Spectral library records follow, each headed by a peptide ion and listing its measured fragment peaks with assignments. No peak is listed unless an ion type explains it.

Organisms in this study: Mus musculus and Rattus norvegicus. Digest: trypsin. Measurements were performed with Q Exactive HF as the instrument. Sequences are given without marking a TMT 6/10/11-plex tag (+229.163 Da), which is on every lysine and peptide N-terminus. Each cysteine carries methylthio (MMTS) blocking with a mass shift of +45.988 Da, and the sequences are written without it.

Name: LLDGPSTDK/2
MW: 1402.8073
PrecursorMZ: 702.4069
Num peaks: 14
230.169 100 cleaved tag
315.257 17 a1
343.252 21 b1
358.263 10 y1-H2O
376.273 34 y1
456.337 7 b2
571.361 32 b3
628.384 5 b4
693.398 8 parent-H2O++
758.420 7 y5-H2O
776.429 5 y5
833.451 32 y6
948.476 6 y7
1061.561 5 y8
Probability correct: 0.99

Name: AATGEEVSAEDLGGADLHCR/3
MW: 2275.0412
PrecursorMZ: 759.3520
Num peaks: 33
110.071 31 immonium H
159.075 13 internal TG
175.118 13 y1
187.070 9 internal GE
201.086 7 internal AE
230.169 51 cleaved tag
251.149 13 internal LH
273.210 8 a1
288.117 7 internal TGE
301.205 24 b1
316.112 9 internal GEE
324.114 11 y2
344.246 8 a2
372.242 25 b2
403.143 13 internal SAED
461.173 10 y3
473.289 24 b3
530.310 33 b4
574.256 27 y4
631.358 25 a5
659.352 66 b5
689.284 7 y5
788.394 100 b6
817.340 18 y7
874.361 62 y8
887.461 30 b7
956.482 12 b8-H2O
974.492 12 b8
987.443 21 y9
1102.470 21 y10
1231.513 8 y11
1289.595 12 b11
1389.584 8 y13
Probability correct: 0.99

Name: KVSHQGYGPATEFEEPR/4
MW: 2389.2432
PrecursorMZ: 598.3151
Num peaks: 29
110.071 36 immonium H
120.080 51 immonium F
136.075 33 immonium Y
155.081 17 internal GP
158.091 20 y1-NH3
175.118 48 y1
230.169 100 cleaved tag
231.096 14 internal TE
255.143 41 y2-NH3
272.170 86 y2
346.884 13 b5+++
365.892 32 b6+++
387.265 35 b3++
401.211 16 y3
439.252 44 b8+++
455.794 43 b4++
471.604 14 b9+++
495.284 14 b10+++
519.823 38 b5++
530.254 28 y4
548.335 49 b6++
629.864 43 b7++
658.376 89 b8++
677.321 59 y5
742.422 16 b10++
783.939 12 b11-H2O++
806.365 29 y6
907.411 32 y7
978.446 16 y8
Probability correct: 0.99

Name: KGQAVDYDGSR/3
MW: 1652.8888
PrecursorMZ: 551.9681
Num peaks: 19
112.086 13 immonium R-NH3
136.075 25 immonium Y
158.091 29 y1-NH3
175.118 35 y1
230.169 82 cleaved tag
245.122 5 y2-NH3
301.160 6 y3-H2O
319.170 100 y3
386.755 22 b3++
422.272 6 b4++
471.808 7 b5++
520.803 6 b6-NH3++
529.321 52 b6++
546.296 7 parent-NH3+++
546.627 8 parent-NH3+++ iso1
597.261 31 y5
668.364 75 b8++
696.877 7 b9++
712.287 6 y6
Probability correct: 0.99